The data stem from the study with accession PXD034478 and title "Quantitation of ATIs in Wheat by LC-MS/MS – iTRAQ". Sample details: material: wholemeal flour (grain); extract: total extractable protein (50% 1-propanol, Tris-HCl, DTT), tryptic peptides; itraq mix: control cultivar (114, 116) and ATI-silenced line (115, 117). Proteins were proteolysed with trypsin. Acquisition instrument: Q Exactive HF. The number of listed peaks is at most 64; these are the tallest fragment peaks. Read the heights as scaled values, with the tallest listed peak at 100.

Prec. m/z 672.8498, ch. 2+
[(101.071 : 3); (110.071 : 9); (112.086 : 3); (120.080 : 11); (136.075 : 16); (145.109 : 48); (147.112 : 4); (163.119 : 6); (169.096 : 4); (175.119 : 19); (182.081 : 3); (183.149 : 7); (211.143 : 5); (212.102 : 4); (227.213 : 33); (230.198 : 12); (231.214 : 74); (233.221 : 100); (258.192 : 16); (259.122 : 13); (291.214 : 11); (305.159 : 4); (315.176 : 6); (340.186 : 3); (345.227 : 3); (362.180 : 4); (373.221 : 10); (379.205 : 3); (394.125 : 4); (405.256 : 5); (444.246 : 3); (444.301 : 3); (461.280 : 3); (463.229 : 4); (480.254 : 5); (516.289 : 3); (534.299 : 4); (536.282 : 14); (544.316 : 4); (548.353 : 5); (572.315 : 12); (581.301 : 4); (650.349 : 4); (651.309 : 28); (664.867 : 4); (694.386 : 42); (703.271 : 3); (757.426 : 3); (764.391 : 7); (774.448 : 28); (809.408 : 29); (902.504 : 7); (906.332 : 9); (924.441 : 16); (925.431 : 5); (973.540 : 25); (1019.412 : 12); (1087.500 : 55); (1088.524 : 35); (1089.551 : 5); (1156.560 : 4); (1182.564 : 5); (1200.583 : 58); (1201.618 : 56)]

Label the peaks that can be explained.
y1 175.119
y3 379.205
y4 480.254
y5 581.301
y6 694.386
y7 809.408
y8 924.441
y9 1087.500
b1 258.192
b3 536.282
b4 651.309
b5 764.391
y2-NH3 305.159
y3-NH3 362.180
y4-NH3 463.229
a1 230.198
int(YDD) 394.125
R-NH3 immonium 112.086
F immonium 120.080
Y immonium 136.075
cleaved tag 145.109

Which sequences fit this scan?
[+144.1021]-LYDDLTTGFR [0.99]
Probable co-eluting peptide: [+144.1021]-LDAQPELFIR (2+), giving b2 373.221, y4 548.353, b4 572.315, y6 774.448, y7 902.504, y8 973.540